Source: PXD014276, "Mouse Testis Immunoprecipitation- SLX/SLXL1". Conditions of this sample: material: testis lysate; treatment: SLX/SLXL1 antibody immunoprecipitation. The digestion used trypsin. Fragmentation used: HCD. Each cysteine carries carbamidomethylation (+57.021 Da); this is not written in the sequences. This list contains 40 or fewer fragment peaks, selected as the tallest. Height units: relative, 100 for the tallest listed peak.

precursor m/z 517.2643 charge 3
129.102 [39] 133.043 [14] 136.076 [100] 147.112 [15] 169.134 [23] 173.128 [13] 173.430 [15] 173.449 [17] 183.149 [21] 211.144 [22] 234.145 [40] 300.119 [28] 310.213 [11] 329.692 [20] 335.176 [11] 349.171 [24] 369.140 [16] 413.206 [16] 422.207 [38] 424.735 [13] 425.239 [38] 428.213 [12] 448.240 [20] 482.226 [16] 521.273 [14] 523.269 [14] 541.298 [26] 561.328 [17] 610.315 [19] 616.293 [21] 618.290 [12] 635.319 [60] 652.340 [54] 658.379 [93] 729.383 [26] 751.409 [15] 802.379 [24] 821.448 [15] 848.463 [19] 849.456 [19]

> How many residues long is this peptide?
14 residues.

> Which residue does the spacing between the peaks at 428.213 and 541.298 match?
With a residue mass of 113.084, leucine or isoleucine (L/I) matches the gap of 113.085.

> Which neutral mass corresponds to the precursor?
1548.771 Da, where the mass equals 3 times (m/z − 1.00728).

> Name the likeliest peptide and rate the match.
#1 KPSDLCTINVSGMK (0.99)

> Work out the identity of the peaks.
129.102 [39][y1-H2O] 133.043 [14][immonium C(cam)] 136.076 [100][unassigned] 147.112 [15][y1] 169.134 [23][unassigned] 173.128 [13][unassigned] 173.430 [15][unassigned] 173.449 [17][unassigned] 183.149 [21][unassigned] 211.144 [22][unassigned] 234.145 [40][unassigned] 300.119 [28][internal PSD] 310.213 [11][unassigned] 329.692 [20][unassigned] 335.176 [11][y3] 349.171 [24][unassigned] 369.140 [16][unassigned] 413.206 [16][internal PSDL] 422.207 [38][y4] 424.735 [13][unassigned] 425.239 [38][unassigned] 428.213 [12][b4] 448.240 [20][unassigned] 482.226 [16][unassigned] 521.273 [14][y5] 523.269 [14][unassigned] 541.298 [26][b5] 561.328 [17][unassigned] 610.315 [19][unassigned] 616.293 [21][unassigned] 618.290 [12][y6-NH3] 635.319 [60][y6] 652.340 [54][unassigned] 658.379 [93][unassigned] 729.383 [26][unassigned] 751.409 [15][unassigned] 802.379 [24][b7] 821.448 [15][unassigned] 848.463 [19][unassigned] 849.456 [19][y8]

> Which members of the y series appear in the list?
y1, y3, y4, y5, y6 and y8.

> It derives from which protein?
X-ray radiation resistance-associated protein 1 (Xrra1, Q3U3V8), residues 98 to 111.

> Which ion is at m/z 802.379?
The signal at m/z 802.379 corresponds to b7, namely the first 7 residues (KPSDLCT), charge 1+.

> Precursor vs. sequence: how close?
The m/z calculates to 517.2619, so the error is +4.6 ppm.